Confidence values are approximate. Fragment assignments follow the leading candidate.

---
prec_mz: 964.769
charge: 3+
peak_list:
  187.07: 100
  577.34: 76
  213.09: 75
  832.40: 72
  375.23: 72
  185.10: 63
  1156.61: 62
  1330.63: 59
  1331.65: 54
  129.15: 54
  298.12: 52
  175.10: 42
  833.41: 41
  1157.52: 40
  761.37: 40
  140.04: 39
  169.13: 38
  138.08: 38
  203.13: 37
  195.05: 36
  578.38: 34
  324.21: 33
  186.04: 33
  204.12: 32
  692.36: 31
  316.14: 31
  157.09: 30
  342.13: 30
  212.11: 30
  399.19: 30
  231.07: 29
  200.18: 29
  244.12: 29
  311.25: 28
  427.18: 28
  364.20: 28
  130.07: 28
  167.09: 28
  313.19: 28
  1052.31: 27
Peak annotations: -
Candidate sequences: unassigned

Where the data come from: The sample was obtained from Mus musculus. What were the spectra measured on? Orbitrap Fusion Lumos. Fragments were measured at unit resolution, so match them within 0.5 m/z.